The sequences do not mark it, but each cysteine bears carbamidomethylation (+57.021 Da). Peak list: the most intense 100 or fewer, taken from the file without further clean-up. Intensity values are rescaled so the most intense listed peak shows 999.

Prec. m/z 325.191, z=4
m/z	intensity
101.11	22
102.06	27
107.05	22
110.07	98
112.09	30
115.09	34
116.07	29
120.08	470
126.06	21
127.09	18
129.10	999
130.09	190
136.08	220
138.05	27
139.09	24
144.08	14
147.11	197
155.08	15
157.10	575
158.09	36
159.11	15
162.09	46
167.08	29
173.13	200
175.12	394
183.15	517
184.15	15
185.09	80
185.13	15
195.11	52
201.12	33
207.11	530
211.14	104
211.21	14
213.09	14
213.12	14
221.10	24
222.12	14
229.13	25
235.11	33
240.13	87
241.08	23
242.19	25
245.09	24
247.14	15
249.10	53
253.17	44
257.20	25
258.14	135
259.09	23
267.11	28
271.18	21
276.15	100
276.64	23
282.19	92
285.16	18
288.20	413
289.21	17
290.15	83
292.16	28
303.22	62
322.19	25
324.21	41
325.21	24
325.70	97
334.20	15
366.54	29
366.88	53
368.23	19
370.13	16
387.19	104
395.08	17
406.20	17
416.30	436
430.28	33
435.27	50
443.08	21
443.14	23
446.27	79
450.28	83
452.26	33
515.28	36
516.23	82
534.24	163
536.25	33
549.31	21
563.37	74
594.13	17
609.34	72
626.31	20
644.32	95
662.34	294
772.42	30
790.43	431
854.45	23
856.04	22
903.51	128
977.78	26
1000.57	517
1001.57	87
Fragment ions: 129.10 y1-H2O, 1000.57 y8, 790.43 y6, 662.34 y5, 173.13 a2, 147.11 y1, 130.09 y1-NH3, 534.24 y4, 258.14 y2-H2O, 903.51 y7, 387.19 y3-H2O, 276.15 y2, 644.32 y5-H2O, 1001.57 y8 isotope, 516.23 y4-H2O, 515.28 KKEE internal, 201.12 b2, 452.26 y7++, 772.42 y6-H2O, 366.54 y9+++, 102.06 E immonium, 101.11 K immonium, 549.31 y9++, 334.20 y8+++
Interpretation: ISPPIKKEEEK (confidence 0.99)
Calculated mass: 1296.7289 Da; Cleavages seen: 8 of 10; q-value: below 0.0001; From protein: Putative peptidase (ygeY, A0A0B7GUD4); Residues: 363-373; Measured neutral mass: 1296.735 Da

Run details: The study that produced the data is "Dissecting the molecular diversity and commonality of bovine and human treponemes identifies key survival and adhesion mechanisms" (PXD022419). The sample: material: cell pellet. The protease here was trypsin. Instrument of acquisition: Q Exactive.